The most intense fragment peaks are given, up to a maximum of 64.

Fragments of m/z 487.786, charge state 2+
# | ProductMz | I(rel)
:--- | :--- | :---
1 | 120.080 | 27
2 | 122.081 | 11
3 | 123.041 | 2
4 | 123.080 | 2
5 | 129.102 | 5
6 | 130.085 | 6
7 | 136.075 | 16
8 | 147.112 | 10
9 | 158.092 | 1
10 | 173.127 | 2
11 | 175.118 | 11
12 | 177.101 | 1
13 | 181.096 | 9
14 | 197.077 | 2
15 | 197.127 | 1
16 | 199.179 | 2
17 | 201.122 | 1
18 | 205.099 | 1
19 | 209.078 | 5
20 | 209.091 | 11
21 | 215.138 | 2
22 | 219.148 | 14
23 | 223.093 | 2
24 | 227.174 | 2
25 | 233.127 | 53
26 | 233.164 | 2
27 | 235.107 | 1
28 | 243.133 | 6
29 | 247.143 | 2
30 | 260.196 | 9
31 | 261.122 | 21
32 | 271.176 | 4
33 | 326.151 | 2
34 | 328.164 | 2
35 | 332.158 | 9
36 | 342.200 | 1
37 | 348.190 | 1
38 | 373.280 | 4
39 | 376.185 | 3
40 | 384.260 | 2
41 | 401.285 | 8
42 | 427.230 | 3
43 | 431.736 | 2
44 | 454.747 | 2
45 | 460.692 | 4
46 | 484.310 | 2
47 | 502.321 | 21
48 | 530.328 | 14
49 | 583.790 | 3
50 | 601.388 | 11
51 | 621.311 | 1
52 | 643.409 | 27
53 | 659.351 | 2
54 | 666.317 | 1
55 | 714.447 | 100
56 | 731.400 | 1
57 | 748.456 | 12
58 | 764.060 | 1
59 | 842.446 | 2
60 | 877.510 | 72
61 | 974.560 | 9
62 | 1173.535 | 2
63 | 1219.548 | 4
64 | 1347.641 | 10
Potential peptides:
1. PYALELLR, probability 99%
Chemical formula: C46H75N11O12
Calculated mass: 973.5597 Da
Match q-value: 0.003
Stretches of unproven order: none
Annotated peaks: 714.45 y6, 877.51 y7, 233.13 a2, 643.41 y5, 261.12 b2, 136.08 immonium Y, 530.33 y4, 175.12 y1, 332.16 b3, 974.56 prec, 401.29 y3, 243.13 internal LE, 271.18 y2-NH3, 427.23 b4-H2O, 215.14 internal LE-CO, 384.26 y3-NH3, 227.17 internal LL, 199.18 internal LL-CO, 158.09 y1-NH3, 235.11 internal YA, 348.19 internal YAL

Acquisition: The sample under study is from Arabidopsis thaliana. Enzymatic digestion was performed using trypsin. Spectrometer: Q Exactive. Multiply charged fragments may be listed at their singly charged m/z, since the data were charge-deconvoluted.